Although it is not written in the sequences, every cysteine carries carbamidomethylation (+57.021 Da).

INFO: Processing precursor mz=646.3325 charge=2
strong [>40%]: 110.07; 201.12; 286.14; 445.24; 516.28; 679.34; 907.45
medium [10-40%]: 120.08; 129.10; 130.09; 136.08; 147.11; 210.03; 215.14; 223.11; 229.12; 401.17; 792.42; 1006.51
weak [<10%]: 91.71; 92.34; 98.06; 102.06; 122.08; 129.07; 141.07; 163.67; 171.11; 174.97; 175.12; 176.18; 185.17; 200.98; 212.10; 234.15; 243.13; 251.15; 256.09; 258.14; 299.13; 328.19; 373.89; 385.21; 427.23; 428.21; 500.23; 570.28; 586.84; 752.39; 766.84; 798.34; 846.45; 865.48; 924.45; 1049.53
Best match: GDIVDIYAPNSK
Confidence in the match: near certain
Elemental formula: C57H90N14O20; Calculated monoisotopic mass: 1290.6456 Da; Intensity explained: 63%; Bond coverage: 8 of 11; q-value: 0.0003; From protein: Transcription-repair-coupling factor (mfd, O26066); Neutral mass: 1290.650 Da; Order taken from the database: G1-I3, P9-N10
Peak assignments: 129.10 y1-H2O, 130.09 y1-NH3, 136.08 imm(Y), 147.11 y1, 201.12 int. DI-CO, 212.10 int. PN, 229.12 int. DI, 234.15 y2, 258.14 a3, 286.14 b3, 299.13 int. PNS, 328.19 int. DIV, 385.21 b4, 427.23 y4-H2O, 428.21 y4-NH3, 445.24 y4, 500.23 b5, 516.28 y5, 679.34 y6, 792.42 y7, 907.45 y8, 1006.51 y9

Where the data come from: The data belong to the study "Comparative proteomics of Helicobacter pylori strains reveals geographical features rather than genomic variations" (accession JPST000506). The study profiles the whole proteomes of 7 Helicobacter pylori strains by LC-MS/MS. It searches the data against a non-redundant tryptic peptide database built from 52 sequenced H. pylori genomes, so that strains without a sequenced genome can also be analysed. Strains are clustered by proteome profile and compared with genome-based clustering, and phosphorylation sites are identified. The sample: organism: Helicobacter pylori. The enzyme used for digestion was trypsin.